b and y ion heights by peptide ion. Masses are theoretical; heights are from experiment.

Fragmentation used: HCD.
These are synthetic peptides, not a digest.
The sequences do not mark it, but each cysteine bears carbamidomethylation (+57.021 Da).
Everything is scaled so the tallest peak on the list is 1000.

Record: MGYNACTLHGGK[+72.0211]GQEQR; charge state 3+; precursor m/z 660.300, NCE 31
{175.12, 1000} = y1;{189.07, 247} = b2;{303.18, 132} = y2;{309.15, 27} = y5(2+);{352.13, 89} = b3;
{466.23, 30} = y8(2+);{534.76, 533} = y9(2+);{537.21, 34} = b5;{560.28, 91} = y4;{591.30, 171} = y10(2+);
{617.30, 214} = y5;{681.80, 32} = b12(2+);{814.38, 65} = y14(2+);{817.42, 148} = y6;{924.43, 16} = y16(2+);
{931.46, 385} = y8;{1048.43, 29} = b9;{1068.52, 373} = y9;{1181.60, 156} = y10

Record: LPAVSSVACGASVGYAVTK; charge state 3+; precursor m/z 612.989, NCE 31
{147.11, 376} = y1;{211.14, 137} = b2;{248.16, 378} = y2;{282.18, 128} = b3;{291.17, 624} = y5(2+);
{347.23, 213} = y3;{369.21, 181} = y7(2+);{381.25, 101} = b4;{418.27, 69} = y4;{556.77, 131} = y11(2+);
{581.33, 186} = y5;{638.35, 1000} = y6;{654.38, 187} = b7;{685.34, 41} = y14(2+);{725.42, 195} = b8;
{737.42, 176} = y7;{824.45, 544} = y8;{885.45, 11} = b9;{895.49, 21} = y9;{942.47, 34} = b10;
{952.51, 113} = y10;{1013.51, 72} = b11;{1112.54, 49} = y11

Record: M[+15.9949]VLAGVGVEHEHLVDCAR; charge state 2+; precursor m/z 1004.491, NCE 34
{175.12, 1000} = y1;{247.11, 957} = b2;{360.20, 907} = b3;{431.23, 301} = b4;{488.25, 216} = b5;
{930.97, 385} = y17(2+);{1421.66, 245} = y12;{1577.75, 355} = y14

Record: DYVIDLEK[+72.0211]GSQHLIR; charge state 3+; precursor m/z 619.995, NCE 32
{175.12, 430} = y1;{269.68, 23} = y4(2+);{279.10, 1000} = b2;{288.20, 237} = y2;{378.17, 286} = b3;
{401.29, 105} = y3;{505.79, 181} = y8(2+);{538.35, 84} = y4;{570.31, 475} = y9(2+);{626.85, 262} = y10(2+);
{666.40, 49} = y5;{684.37, 426} = y11(2+);{740.91, 618} = y12(2+);{753.44, 77} = y6;{790.44, 154} = y13(2+);
{810.46, 724} = y7;{871.98, 30} = y14(2+);{1010.57, 186} = y8;{1105.54, 15} = b9;{1139.62, 237} = y9;
{1252.70, 22} = y10;{1367.73, 38} = y11

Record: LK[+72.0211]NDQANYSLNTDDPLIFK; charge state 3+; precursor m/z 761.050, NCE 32
{147.11, 830} = y1;{204.14, 35} = y3(2+);{294.18, 719} = y2;{314.21, 910} = b2;{336.17, 60} = b5(2+);
{371.69, 169} = b6(2+);{407.27, 434} = y3;{424.23, 8} = y7(2+);{428.25, 139} = b3;{428.71, 129} = b7(2+);
{510.24, 272} = b8(2+);{543.28, 26} = b4;{553.76, 86} = b9(2+);{588.32, 94} = y10(2+);{617.40, 1000} = y5;
{631.83, 9} = y11(2+);{671.34, 367} = b5;{732.43, 215} = y6;{742.37, 420} = b6;{770.39, 83} = y13(2+);
{847.46, 247} = y7;{856.42, 264} = b7;{948.50, 241} = y8;{1019.48, 140} = b8;{1062.55, 592} = y9;
{1106.51, 15} = b9;{1175.63, 330} = y10;{1219.60, 29} = b10;{1262.66, 169} = y11;{1425.73, 22} = y12;
{1610.81, 15} = y14

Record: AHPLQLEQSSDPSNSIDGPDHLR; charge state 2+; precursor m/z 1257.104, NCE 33
{175.12, 140} = y1;{209.10, 318} = b2;{306.16, 64} = b3;{419.24, 99} = b4;{425.26, 392} = y3;
{547.30, 140} = b5;{660.38, 114} = b6;{694.36, 1000} = y6;{789.43, 93} = b7;{809.39, 147} = y7;
{1153.06, 116} = y21(2+);{1206.57, 126} = b11;{1307.63, 715} = y12;{1596.72, 112} = y15

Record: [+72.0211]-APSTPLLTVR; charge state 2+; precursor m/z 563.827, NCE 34
{144.07, 15} = b1;{175.12, 188} = y1;{241.12, 59} = b2;{274.19, 20} = y2;{328.15, 17} = b3;
{349.73, 92} = y6(2+);{375.24, 39} = y3;{400.26, 47} = y7(2+);{488.32, 112} = y4;{492.30, 74} = y9(2+);
{601.40, 86} = y5;{698.46, 1000} = y6;{799.50, 199} = y7;{886.54, 326} = y8;{983.59, 82} = y9

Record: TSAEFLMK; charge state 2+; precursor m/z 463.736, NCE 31
{147.11, 383} = y1;{189.09, 425} = b2;{260.12, 104} = b3;{269.66, 12} = y4(2+);{278.15, 375} = y2;
{334.18, 24} = y5(2+);{369.70, 44} = y6(2+);{389.17, 12} = b4;{391.24, 246} = y3;{536.24, 5} = b5;
{538.31, 365} = y4;{667.35, 281} = y5;{738.39, 1000} = y6;{825.42, 581} = y7

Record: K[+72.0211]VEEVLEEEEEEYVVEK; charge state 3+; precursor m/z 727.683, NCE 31
{147.11, 891} = y1;{276.16, 821} = y2;{300.19, 653} = b2;{319.18, 20} = y5(2+);{329.18, 279} = b5(2+);
{375.22, 896} = y3;{385.72, 75} = b6(2+);{429.23, 516} = b3;{450.24, 11} = b7(2+);{474.29, 663} = y4;
{558.28, 733} = b4;{637.36, 340} = y5;{643.80, 28} = b10(2+);{657.35, 1000} = b5;{708.32, 57} = b11(2+);
{766.40, 329} = y6;{770.43, 493} = b6;{772.85, 21} = b12(2+);{812.39, 14} = y13(2+);{895.44, 463} = y7;
{899.47, 369} = b7;{1024.48, 495} = y8;{1028.51, 132} = b8;{1153.53, 337} = y9;{1157.56, 113} = b9;
{1282.57, 297} = y10;{1286.60, 49} = b10;{1411.61, 50} = y11;{1524.70, 30} = y12

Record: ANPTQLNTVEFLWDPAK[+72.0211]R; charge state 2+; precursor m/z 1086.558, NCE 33
{175.12, 109} = y1;{186.09, 54} = b2;{283.14, 23} = b3;{375.24, 21} = y2;{384.19, 22} = b4;
{512.25, 18} = b5;{543.32, 1000} = y4;{625.33, 45} = b6;{658.35, 85} = y5;{844.43, 124} = y6;
{957.52, 98} = y7;{994.02, 12} = y16(2+);{1104.58, 154} = y8;{1215.60, 22} = b11;{1233.63, 278} = y9;
{1332.69, 107} = y10;{1433.74, 123} = y11;{1547.79, 188} = y12;{1660.87, 149} = y13;{1788.93, 47} = y14;
{1889.98, 16} = y15

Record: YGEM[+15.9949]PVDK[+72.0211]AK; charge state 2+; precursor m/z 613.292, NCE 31
{147.11, 99} = y1;{218.15, 54} = y2;{221.09, 271} = b2;{350.13, 389} = b3;{365.21, 81} = y6(2+);
{418.27, 108} = y3;{438.73, 94} = y7(2+);{497.17, 219} = b4;{503.25, 13} = y8(2+);{531.76, 20} = y9(2+);
{533.29, 127} = y4;{632.36, 49} = y5;{693.29, 2} = b6;{729.41, 1000} = y6;{808.32, 9} = b7;
{876.45, 76} = y7;{1005.49, 31} = y8;{1062.51, 87} = y9;{1079.47, 3} = b9

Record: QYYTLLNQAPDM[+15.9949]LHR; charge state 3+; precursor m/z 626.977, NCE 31
{156.59, 4} = y2(2+);{175.12, 372} = y1;{286.65, 27} = y4(2+);{292.13, 110} = b2;{312.18, 112} = y2;
{344.17, 14} = y5(2+);{392.69, 453} = y6(2+);{425.26, 68} = y3;{428.21, 72} = y7(2+);{455.19, 68} = b3;
{492.24, 51} = y8(2+);{549.26, 92} = y9(2+);{556.24, 40} = b4;{572.30, 97} = y4;{605.80, 61} = y10(2+);
{662.35, 53} = y11(2+);{669.32, 98} = b5;{687.32, 88} = y5;{712.87, 33} = y12(2+);{782.41, 67} = b6;
{784.38, 1000} = y6;{794.40, 14} = y13(2+);{855.41, 239} = y7;{875.93, 4} = y14(2+);{896.45, 29} = b7;
{983.47, 72} = y8;{1024.51, 19} = b8;{1095.55, 6} = b9;{1097.52, 96} = y9;{1210.60, 14} = y10;
{1323.68, 3} = y11;{1424.73, 2} = y12

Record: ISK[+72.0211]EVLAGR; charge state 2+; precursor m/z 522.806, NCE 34
{175.12, 227} = y1;{201.12, 135} = b2;{232.14, 95} = y2;{303.18, 213} = y3;{401.24, 42} = b3;
{416.26, 380} = y4;{422.75, 178} = y7(2+);{466.26, 60} = y8(2+);{515.33, 608} = y5;{530.28, 25} = b4;
{629.35, 23} = b5;{644.37, 1000} = y6;{844.49, 503} = y7;{931.52, 849} = y8

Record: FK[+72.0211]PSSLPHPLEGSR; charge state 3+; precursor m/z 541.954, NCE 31
{175.12, 130} = y1;{310.16, 11} = b5(2+);{319.17, 76} = y3;{329.68, 52} = y6(2+);{348.19, 271} = b2;
{398.21, 41} = y7(2+);{415.23, 19} = b7(2+);{445.24, 1000} = b3;{446.74, 239} = y8(2+);{448.22, 46} = y4;
{483.76, 3} = b8(2+);{503.28, 26} = y9(2+);{532.28, 11} = b4;{532.28, 11} = b9(2+);{546.79, 49} = y10(2+);
{561.30, 46} = y5;{590.31, 101} = y11(2+);{638.84, 546} = y12(2+);{653.35, 10} = b11(2+);{658.35, 374} = y6;
{681.86, 11} = b12(2+);{732.39, 17} = b6;{738.89, 18} = y13(2+);{795.41, 98} = y7;{829.45, 14} = b7;
{892.46, 633} = y8;{966.50, 7} = b8;{1005.55, 17} = y9;{1092.58, 35} = y10;{1179.61, 27} = y11;
{1276.66, 5} = y12